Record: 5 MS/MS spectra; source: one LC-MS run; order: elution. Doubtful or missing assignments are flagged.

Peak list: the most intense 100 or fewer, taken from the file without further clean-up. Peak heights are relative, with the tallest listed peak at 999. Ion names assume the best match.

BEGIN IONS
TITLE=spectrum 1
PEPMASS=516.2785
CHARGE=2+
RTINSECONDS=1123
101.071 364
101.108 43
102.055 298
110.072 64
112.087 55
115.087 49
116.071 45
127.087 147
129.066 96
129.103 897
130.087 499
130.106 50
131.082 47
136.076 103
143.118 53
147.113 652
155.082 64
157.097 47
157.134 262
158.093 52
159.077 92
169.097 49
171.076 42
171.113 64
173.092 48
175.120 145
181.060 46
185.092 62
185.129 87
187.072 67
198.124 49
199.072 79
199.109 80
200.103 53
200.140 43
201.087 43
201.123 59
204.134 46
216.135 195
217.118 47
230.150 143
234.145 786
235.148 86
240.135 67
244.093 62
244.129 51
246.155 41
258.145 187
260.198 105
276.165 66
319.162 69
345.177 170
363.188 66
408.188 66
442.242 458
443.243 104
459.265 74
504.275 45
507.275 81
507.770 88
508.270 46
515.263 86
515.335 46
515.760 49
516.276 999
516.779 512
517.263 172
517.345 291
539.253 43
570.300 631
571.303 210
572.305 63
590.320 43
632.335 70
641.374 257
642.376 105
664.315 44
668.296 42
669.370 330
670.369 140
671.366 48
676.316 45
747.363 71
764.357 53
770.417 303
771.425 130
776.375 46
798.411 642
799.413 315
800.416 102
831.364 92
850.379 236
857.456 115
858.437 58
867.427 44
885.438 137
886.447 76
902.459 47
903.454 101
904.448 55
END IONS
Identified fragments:
147.113,y1 +K
234.145,y2 +S
363.188,y3 +E
590.320,y5 +QV
442.242,b3 +(+57.02)-RLD
570.300,b4 +Q
669.370,b5 +V
798.411,b6 +E
885.438,b7 +S
129.103,y1-H2O
130.087,y1-NH3
216.135,y2-H2O
217.118,y2-NH3
345.177,y3-H2O
867.427,b7-H2O
641.374,a5
770.417,a6
507.275,prec-H2O++
507.770,prec-NH3++
516.276,prec++
244.093,internal DQ
101.071,immonium Q
101.108,immonium K
102.055,immonium E
112.087,immonium R-NH3
130.106,y1-H2O iso1
235.148,y2 iso1
443.243,b3 iso1
508.270,prec-NH3++ iso1
516.779,prec++ iso1
571.303,b4 iso1
572.305,b4 iso2
642.376,a5 iso1
670.369,b5 iso1
771.425,a6 iso1
799.413,b6 iso1
800.416,b6 iso2
886.447,b7 iso1
Call: (+57.02)-RLDQVESK (70%)

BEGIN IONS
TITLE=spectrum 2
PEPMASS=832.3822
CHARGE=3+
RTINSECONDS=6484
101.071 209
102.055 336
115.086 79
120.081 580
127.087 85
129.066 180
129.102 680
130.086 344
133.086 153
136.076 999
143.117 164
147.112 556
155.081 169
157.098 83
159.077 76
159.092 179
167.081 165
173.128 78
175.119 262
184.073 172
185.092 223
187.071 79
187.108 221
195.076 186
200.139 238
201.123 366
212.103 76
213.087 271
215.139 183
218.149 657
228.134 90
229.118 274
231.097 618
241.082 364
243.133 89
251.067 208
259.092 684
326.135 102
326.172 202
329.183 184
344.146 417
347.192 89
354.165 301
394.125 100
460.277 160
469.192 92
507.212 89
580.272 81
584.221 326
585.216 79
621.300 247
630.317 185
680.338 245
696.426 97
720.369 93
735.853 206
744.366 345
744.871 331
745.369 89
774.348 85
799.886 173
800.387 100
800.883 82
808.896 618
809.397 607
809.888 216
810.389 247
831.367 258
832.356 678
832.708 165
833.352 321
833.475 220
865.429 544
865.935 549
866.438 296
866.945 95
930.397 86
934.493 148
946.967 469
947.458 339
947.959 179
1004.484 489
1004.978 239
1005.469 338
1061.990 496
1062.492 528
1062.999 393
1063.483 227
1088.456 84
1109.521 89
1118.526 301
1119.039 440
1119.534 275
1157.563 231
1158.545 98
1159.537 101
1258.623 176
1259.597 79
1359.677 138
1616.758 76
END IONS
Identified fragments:
147.112,y1 +K
218.149,y2 +A
347.192,y3 +E
460.277,y4 +L
1157.563,y10
1258.623,y11 +T
1359.677,y12 +T
680.338,y12++
744.366,y13++ +Q
1616.758,y14 +E
808.896,y14++
865.429,y15++ +L
946.967,y16++ +Y
1004.484,y17++ +D
1061.990,y18++ +D
1118.526,y19++ +L
259.092,b2 +EE
129.102,y1-H2O
130.086,y1-NH3
200.139,y2-H2O
201.123,y2-NH3
329.183,y3-H2O
621.300,y11-NH3++
735.853,y13-NH3++
799.886,y14-H2O++
1109.521,y19-H2O++
241.082,b2-H2O
354.165,b3-H2O
469.192,b4-H2O
584.221,b5-H2O
102.055,a1
231.097,a2
127.087,internal GP-CO
155.081,internal GP
159.077,internal TG
215.139,internal EL-CO
229.118,internal LD
243.133,internal EL
344.146,internal LDD
394.125,internal DDY
101.071,immonium Q
136.076,immonium Y
744.871,y13++ iso1
745.369,y13++ iso2
800.387,y14-H2O++ iso1
800.883,y14-H2O++ iso2
809.397,y14++ iso1
865.935,y15++ iso1
866.438,y15++ iso2
866.945,y15++ iso3
1004.978,y17++ iso1
1062.492,y18++ iso1
1062.999,y18++ iso2
Call: EELDDYLEQTTGPEREELEAK as its M+1 isotope (90%)
Residues the ladder does not order: G12-E17

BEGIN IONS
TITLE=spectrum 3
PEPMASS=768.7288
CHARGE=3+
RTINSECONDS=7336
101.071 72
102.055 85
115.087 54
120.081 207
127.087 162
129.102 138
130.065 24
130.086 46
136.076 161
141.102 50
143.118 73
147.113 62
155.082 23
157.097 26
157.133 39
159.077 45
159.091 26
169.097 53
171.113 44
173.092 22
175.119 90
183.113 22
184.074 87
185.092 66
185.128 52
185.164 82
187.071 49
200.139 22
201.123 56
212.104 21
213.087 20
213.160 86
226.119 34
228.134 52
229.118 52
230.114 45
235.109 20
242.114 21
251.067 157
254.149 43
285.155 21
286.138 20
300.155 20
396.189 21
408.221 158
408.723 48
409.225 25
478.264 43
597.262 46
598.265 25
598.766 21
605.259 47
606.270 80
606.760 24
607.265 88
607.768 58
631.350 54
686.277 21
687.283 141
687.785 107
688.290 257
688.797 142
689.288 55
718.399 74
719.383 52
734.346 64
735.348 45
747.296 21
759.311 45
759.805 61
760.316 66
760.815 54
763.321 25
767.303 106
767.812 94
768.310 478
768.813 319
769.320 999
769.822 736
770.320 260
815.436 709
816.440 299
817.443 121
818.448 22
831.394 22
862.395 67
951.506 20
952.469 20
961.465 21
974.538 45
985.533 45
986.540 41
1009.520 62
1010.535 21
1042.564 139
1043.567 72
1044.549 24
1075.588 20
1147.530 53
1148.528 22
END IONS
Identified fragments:
175.119,y1 +R
631.350,y6
815.436,y8 +PS
408.221,y8++
985.533,y10 +GL
1042.564,y11 +G
763.321,b7
862.395,b8 +V
961.465,b9 +V
1147.530,b11 +EG
228.134,internal GLG
242.114,internal PSG
285.155,internal ANV
286.138,internal VEG
300.155,internal EGL
101.071,immonium Q
102.055,immonium E
136.076,immonium Y
408.723,y8++ iso1
409.225,y8++ iso2
816.440,y8 iso1
817.443,y8 iso2
818.448,y8 iso3
986.540,y10 iso1
1043.567,y11 iso1
1148.528,b11 iso1
Call: YGEEANVVVEGLGGLPSGLQASR as its M+2 isotope (90%)
Residues the ladder does not order: Y1-V7, E10-G11, G14-L15, P16-S17, G18-S22

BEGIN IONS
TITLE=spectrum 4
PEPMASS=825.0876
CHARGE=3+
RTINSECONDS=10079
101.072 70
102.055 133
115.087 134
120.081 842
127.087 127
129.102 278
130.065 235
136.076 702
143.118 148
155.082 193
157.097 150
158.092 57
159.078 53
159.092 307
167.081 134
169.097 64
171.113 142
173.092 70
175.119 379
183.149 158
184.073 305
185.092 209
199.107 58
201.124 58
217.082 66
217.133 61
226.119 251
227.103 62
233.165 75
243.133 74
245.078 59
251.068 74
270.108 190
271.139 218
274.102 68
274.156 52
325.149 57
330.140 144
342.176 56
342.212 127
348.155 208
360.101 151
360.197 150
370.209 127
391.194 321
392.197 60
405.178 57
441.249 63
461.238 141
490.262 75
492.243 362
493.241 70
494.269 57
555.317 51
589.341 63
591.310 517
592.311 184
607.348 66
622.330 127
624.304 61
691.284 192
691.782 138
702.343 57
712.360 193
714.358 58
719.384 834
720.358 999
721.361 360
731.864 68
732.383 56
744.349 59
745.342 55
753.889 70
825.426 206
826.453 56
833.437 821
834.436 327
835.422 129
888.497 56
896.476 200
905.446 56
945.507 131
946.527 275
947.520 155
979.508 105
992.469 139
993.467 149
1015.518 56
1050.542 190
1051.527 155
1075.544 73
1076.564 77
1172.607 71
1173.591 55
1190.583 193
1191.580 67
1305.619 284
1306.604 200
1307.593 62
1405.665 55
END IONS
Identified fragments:
175.119,y1 +R
391.194,y3 +SE
492.243,y4 +T
591.310,y5 +V
720.358,y6 +E
833.437,y7 +L
946.527,y8 +L
1075.544,y9 +E
1190.583,y10 +D
1305.619,y11 +D
157.097,b2 +VG
271.139,b3 +N
370.209,b4 +V
441.249,b5 +A
712.360,b8 +AEA
896.476,b10 +LA
158.092,y1-NH3
702.343,y6-H2O
494.269,b6-H2O
624.304,b7-NH3
979.508,b11-H2O
1050.542,b12-H2O
1051.527,b12-NH3
129.102,a2
342.212,a4
143.118,internal VA-CO
155.082,internal AT-H2O
171.113,internal VA
173.092,internal AT
201.124,internal VT
217.082,internal SE
243.133,internal EL
245.078,internal DE
342.176,internal GNVA
102.055,immonium E
392.197,y3 iso1
493.241,y4 iso1
592.311,y5 iso1
721.361,y6 iso1
834.436,y7 iso1
1191.580,y10 iso1
Call: VGNVAAEALATAVDDELLEVTSER as its M+1 isotope (99%)
Residues the ladder does not order: V1-G2, A6-A8, L9-A10, T11-V13, S22-E23

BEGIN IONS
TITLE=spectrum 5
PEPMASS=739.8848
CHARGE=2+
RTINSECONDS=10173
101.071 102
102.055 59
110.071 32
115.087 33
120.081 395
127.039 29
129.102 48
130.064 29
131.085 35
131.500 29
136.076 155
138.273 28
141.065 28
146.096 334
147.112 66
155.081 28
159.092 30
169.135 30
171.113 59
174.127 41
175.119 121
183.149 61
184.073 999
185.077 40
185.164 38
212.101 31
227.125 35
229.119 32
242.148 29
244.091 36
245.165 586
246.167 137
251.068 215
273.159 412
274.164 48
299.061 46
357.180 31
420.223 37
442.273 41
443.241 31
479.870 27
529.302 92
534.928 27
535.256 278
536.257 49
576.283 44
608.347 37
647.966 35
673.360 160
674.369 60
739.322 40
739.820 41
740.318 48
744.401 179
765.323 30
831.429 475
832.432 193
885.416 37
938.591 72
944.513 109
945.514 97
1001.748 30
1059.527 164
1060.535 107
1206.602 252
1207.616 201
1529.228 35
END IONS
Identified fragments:
175.119,y1 +R
442.273,y4 +PLG
529.302,y5 +S
673.360,y7 +GS
744.401,y8 +A
831.429,y9 +S
944.513,y10 +I
1059.527,y11 +D
1206.602,y12 +F
273.159,b2 +(+26.02)-VF
420.223,b3 +F
535.256,b4 +D
245.165,a2
171.113,internal LG
229.119,internal DI
120.081,immonium F
246.167,a2 iso1
274.164,b2 iso1
536.257,b4 iso1
674.369,y7 iso1
832.432,y9 iso1
945.514,y10 iso1
1060.535,y11 iso1
Call: (+26.02)-VFFDISAGSSPLGR (85%)
Residues the ladder does not order: V1-F2, G8-S9, P11-G13

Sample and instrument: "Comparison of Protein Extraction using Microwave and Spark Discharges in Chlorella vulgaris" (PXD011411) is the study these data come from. The sample was sourced from Chlorella vulgaris. Pellets bead-homogenised in TRIS/NaCl/TCEP buffer with CHAPS rinse; acetone precipitation, TCEP reduction, iodoacetamide alkylation, trypsin digestion, C18 stage-tip desalting; nano-LC reversed-phase C18 245 min gradient on Q Exactive, DDA Top10 HCD, label-free. Recorded for this sample: material: whole cells; treatment: spark discharge; extract: pellet; time: directly processed. Digested with trypsin. Instrument: Q Exactive, HCD.